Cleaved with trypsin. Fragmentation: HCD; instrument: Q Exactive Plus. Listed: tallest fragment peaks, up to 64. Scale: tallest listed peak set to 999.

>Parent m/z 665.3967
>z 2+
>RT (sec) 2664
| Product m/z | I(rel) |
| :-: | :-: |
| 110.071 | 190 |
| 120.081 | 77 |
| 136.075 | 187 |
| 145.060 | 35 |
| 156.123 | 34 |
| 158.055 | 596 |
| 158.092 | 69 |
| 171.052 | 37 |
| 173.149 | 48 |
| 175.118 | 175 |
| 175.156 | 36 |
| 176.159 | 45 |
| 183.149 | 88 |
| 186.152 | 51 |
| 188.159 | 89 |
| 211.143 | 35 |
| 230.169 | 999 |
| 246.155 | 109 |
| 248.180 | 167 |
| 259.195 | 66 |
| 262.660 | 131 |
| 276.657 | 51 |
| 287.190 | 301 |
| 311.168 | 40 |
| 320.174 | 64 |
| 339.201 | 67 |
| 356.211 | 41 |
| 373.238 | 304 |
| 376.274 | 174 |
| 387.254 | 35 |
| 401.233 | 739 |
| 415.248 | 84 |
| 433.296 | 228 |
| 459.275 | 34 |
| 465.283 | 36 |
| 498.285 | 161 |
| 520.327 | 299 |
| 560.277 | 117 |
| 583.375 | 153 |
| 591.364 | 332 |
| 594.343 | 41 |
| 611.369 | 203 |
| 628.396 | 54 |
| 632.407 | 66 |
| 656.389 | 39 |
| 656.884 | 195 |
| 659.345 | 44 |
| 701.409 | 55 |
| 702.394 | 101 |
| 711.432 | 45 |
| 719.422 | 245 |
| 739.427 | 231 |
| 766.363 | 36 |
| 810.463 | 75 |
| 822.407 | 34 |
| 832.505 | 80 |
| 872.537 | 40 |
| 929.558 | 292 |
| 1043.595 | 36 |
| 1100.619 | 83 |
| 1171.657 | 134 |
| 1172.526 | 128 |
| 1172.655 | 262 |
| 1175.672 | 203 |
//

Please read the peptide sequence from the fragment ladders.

Since the precursor at m/z 665.3967 has charge 2+, its neutral mass is 1328.779 Da.

With water plus a proton (19.018) as the starting point, the y ladder from the C-terminus reads:
y1 376.274: +357.256 = K(+229.16)
y2 433.296: +57.022 = G
y3 520.327: +87.031 = S
y4 591.364: +71.037 = A
y5 719.422: +128.058 = Q
y6 832.505: +113.083 = L/I
y7 929.558: +97.053 = P
y8 1043.595: +114.037 = N
Remaining mass between the last y ion and MH+: 286.19 = G with the terminal +229.16

b ladder (N-terminus first), start = proton (1.007):
b1 287.190: +286.183 = G with the terminal +229.16
b2 401.233: +114.043 = N
b3 498.285: +97.052 = P
b4 611.369: +113.084 = L/I
b5 739.427: +128.058 = Q
b6 810.463: +71.036 = A
Last b ion to whole peptide (MH+, less water): 501.31 = an open gap

The match is (tmt)-GNPIQASGK(tmt) (calculated mass 1328.782 Da). Caveat: nothing in these steps tells L from I.

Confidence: confident, 99%
Peak annotations: 230.169 -> whole tag, 401.233 -> b2, 591.364 -> y4, 373.238 -> a2, 287.190 -> b1, 520.327 -> y3, 929.558 -> y7, 719.422 -> y5, 739.427 -> b5, 433.296 -> y2, 611.369 -> b4, 656.884 -> precursor-NH3++, 376.274 -> y1, 498.285 -> b3, 583.375 -> a4, 702.394 -> y5-NH3, 183.149 -> int PI-CO, 832.505 -> y6, 810.463 -> b6, 339.201 -> int PIQ, 259.195 -> a1, 701.409 -> y5-H2O, 711.432 -> a5, 594.343 -> b4-NH3, 656.389 -> precursor-H2O++, 465.283 -> y7++, 1043.595 -> y8, 145.060 -> int SG, 211.143 -> int PI